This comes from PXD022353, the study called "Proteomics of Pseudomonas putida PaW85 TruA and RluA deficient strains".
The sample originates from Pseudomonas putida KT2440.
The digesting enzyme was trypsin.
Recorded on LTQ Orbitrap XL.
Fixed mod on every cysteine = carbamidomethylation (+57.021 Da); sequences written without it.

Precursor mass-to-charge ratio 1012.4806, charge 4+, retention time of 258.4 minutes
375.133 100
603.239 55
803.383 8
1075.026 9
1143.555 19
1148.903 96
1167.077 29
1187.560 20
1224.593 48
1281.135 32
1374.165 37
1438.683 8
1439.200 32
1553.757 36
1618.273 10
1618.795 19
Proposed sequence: MQDLDPIETQEWLDALESVLDKEGEDRAHYLMTR - fairly confident, 90%
Modifications: none; Precursor mass error: -2.6 ppm; Bond coverage: 9 of 33; Protein match: Pyruvate dehydrogenase E1 component (aceE, Q88QZ5); Neutral mass: 4045.893 Da
Peak identities: 375.133 is b3, 603.239 is b5, 803.383 is y13²⁺, 1075.026 is y18²⁺, 1148.903 is y29³⁺, 1167.077 is y20²⁺, 1224.593 is y21²⁺, 1281.135 is y22²⁺, 1374.165 is y23²⁺, 1438.683 is y24²⁺